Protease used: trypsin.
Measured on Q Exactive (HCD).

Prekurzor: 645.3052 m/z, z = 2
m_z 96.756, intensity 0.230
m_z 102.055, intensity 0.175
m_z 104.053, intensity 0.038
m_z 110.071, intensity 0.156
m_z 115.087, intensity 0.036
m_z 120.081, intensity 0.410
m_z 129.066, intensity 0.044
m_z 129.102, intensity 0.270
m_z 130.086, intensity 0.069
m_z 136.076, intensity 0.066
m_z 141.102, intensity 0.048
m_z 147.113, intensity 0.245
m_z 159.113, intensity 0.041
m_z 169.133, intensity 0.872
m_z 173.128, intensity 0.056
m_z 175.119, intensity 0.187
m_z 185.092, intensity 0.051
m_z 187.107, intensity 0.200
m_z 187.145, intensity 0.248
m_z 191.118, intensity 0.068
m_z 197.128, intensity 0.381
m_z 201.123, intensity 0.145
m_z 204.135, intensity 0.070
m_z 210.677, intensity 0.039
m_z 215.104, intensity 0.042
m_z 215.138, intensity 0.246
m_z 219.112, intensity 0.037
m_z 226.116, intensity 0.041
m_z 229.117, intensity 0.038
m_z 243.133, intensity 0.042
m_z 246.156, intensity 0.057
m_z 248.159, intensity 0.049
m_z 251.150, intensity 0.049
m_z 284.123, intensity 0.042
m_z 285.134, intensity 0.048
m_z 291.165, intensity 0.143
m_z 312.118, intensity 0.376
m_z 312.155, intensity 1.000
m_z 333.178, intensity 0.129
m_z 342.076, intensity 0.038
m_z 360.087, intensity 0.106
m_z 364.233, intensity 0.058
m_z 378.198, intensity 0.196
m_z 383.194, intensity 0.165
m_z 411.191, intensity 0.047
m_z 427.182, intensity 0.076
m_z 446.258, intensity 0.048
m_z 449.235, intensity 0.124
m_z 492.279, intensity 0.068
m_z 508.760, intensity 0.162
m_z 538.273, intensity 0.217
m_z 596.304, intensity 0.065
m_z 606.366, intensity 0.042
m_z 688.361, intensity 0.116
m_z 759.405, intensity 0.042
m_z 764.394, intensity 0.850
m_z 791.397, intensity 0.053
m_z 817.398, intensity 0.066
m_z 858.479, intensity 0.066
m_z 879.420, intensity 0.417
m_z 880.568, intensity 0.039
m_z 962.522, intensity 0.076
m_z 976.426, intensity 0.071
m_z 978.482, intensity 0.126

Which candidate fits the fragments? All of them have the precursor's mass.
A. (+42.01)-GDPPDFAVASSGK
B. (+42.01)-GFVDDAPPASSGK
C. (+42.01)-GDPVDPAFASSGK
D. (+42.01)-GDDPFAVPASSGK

Select C ((+42.01)-GDPVDPAFASSGK). b and y ions that find a matching peak: 8 for A, 5 for B, 12 for C and 6 for D.

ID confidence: 99%
Identified fragments: internal-DPV 312.155, y8 764.394, y9 879.420, imm(F) 120.081, b3 312.118, y1-18 129.102, y1 147.113, y11(2+) 538.273, y2-17 187.107, y4 378.198, a4 383.194, y3 291.165, y10 978.482, y5 449.235, internal-DPVD 427.182, y2 204.135, y1-17 130.086, y6 596.304, b4 411.191, a3 284.123